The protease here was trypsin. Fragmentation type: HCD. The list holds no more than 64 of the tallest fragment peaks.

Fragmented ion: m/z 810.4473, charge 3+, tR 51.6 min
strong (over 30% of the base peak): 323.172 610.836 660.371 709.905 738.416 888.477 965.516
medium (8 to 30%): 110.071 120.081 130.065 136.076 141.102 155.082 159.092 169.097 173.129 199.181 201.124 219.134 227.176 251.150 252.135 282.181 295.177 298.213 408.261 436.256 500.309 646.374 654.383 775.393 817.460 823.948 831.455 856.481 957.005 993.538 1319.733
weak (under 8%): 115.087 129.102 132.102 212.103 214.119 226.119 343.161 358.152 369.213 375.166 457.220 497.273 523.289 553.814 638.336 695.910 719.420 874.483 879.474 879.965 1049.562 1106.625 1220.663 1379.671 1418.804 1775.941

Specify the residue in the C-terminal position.
Leucine or isoleucine, i.e. L/I.

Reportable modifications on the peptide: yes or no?
None.

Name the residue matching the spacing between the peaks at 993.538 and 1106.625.
Observed 113.087, residue mass 113.084, matched to leucine or isoleucine (L/I).

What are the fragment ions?
110.071: imm(H); 132.102: y(1); 141.102: internal PA-CO; 155.082: internal PG; 159.092: imm(W); 169.097: internal PA; 199.181: a(2); 201.124: y(2)-H2O; 212.103: internal NP; 214.119: internal NV; 219.134: y(2); 226.119: internal GPA; 227.176: b(2); 251.150: internal HL; 252.135: internal PGP; 282.181: internal PAL; 298.213: b(3); 323.172: internal PGPA; 358.152: internal GWN; 369.213: internal PALS; 436.256: internal PGPAL; 457.220: internal VGWN; 497.273: b(9)^2; 500.309: y(5); 523.289: internal PGPALS; 553.814: b(10)^2; 610.836: b(11)^2; 654.383: y(7); 660.371: b(12)^2; 709.905: b(13)^2; 719.420: b(7); 738.416: b(14)^2; 831.455: b(15)^2; 856.481: b(8); 879.474: b(16)-H2O^2; 879.965: b(16)-NH3^2; 888.477: b(16)^2; 957.005: b(18)-NH3^2; 965.516: b(18)^2; 993.538: b(9); 1049.562: b(20)^2; 1106.625: b(10); 1220.663: b(11); 1319.733: b(12); 1418.804: b(13); 1775.941: b(16)

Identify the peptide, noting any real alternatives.
IIAVGHQHHLNVVGWNPGPALSI
Chance of being right: 0.99

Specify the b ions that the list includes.
b2, b3, b7, b8, b9, b10, b11, b12, b13, b14, b15, b16, b18 and b20.